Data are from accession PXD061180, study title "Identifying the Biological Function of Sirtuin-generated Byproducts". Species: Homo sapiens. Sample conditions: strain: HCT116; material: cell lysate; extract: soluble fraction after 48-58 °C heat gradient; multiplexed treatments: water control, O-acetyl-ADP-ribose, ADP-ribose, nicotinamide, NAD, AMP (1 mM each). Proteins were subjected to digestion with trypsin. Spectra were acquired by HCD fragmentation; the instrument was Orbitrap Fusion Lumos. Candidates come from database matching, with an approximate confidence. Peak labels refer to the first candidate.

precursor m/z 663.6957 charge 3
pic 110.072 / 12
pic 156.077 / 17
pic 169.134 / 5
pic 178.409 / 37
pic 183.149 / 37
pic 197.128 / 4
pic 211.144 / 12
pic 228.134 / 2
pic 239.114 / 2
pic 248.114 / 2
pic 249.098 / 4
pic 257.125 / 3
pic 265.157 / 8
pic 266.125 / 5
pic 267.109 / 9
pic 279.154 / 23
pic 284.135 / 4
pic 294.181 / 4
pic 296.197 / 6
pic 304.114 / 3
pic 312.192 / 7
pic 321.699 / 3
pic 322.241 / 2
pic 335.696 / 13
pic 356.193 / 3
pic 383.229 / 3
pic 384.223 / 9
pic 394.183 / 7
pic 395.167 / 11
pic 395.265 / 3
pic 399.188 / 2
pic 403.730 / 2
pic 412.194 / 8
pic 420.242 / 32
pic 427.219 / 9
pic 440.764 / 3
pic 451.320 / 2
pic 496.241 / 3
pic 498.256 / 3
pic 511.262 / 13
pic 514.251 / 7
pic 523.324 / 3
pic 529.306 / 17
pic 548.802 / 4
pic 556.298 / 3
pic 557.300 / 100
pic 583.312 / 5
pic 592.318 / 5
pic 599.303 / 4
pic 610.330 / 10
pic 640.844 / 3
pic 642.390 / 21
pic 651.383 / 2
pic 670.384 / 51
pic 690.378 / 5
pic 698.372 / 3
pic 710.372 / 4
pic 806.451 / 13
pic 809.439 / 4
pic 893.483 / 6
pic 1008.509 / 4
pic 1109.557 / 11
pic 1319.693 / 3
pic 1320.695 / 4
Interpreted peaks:
156.077	y1
284.135	y2
412.194	y3
511.262	y4
610.330	y5
806.451	y7
403.730	y7++
893.483	y8
1008.509	y9
1109.557	y10
1319.693	y12
420.242	b1
557.300	b2
279.154	b2++
670.384	b3
335.696	b3++
384.223	b4++
440.764	b5++
548.802	b7++
592.318	b8++
640.844	b9++
690.378	b10++
266.125	y2-H2O
267.109	y2-NH3
394.183	y3-H2O
395.167	y3-NH3
496.241	y9-NH3++
583.312	b8-H2O++
529.306	a2
642.390	a3
169.134	PV-CO internal
183.149	IP-CO internal
197.128	PV internal
211.144	IP internal
228.134	VQ internal
257.125	QQ internal
294.181	PIT-H2O internal
296.197	PVV internal
304.114	TDS internal
312.192	PIT internal
356.193	VQQ internal
383.229	SPVV internal
395.265	PVVV internal
399.188	DSPV internal
427.219	PITD internal
514.251	PITDS internal
523.324	PVVVQ internal
651.383	PVVVQQ internal
110.072	immonium H
1320.695	y12 isotope
Assignment: [TMTpro]-DHIPITDSPVVVQQH
Confidence in the match: 99%
Other candidates: none found
Modifications: a TMTpro tag on the N-terminus; Molecular formula: C82[13C]7H142N22[15N]2O27; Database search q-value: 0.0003; From protein: Nuclear pore complex protein Nup155 (NUP155, O75694); Location: 479-493; Observed mass: 1988.065 Da; Cleavage: one end was not made by the enzyme